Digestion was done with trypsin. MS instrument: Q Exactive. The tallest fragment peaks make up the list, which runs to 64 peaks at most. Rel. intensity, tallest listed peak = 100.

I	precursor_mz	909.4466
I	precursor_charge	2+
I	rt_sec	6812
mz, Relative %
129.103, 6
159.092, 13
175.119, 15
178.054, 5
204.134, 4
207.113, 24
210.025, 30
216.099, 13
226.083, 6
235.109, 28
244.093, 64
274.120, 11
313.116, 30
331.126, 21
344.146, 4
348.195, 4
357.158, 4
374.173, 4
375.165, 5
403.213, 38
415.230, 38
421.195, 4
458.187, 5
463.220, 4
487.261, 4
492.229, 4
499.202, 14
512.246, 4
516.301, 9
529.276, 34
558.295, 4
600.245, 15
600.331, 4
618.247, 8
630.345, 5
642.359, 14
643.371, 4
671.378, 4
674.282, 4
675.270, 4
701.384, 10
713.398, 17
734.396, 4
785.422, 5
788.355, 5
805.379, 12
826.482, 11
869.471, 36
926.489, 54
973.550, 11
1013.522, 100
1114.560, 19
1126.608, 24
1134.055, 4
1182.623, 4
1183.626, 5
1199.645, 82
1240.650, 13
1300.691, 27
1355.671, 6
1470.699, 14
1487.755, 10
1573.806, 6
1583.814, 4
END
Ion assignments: 175.12 [y1 +R], 403.21 [y3 +PM], 516.30 [y4 +L], 630.35 [y5 +N], 701.38 [y6 +A], 869.47 [y8 +PA], 926.49 [y9 +G], 1013.52 [y10 +S], 1126.61 [y11 +L], 1240.65 [y12 +N], 1355.67 [y13 +D], 1470.70 [y14 +D], 1583.81 [y15 +L], 235.11 [b2 +SF], 348.20 [b3 +L], 463.22 [b4 +D], 805.38 [b7 +DNL], 674.28 [b6-H2O], 675.27 [b6-NH3], 788.36 [b7-NH3], 207.11 [a2], 344.15 [int(LDD)], 458.19 [int(LDDN)]
Putative peptide: SFLDDNLSGPAANLPMR (confident, 99%)
Calculated monoisotopic mass: 1816.8778 Da; Precursor error: +0.5 ppm; Intensity explained: 42%; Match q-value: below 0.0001; Measured neutral mass: 1816.879 Da; Order not shown by the fragments: S1-F2, P10-A11, P15-M16
Probable co-eluting peptide: NESWTPEFLALNPNGK [z=2] - 204.13 [y2], 244.09 [b2], 331.13 [b3], 415.23 [y4], 529.28 [y5], 642.36 [y6], 713.40 [y7], 826.48 [y8], 973.55 [y9], 1199.65 [y11], 1300.69 [y12], 1573.81 [y14]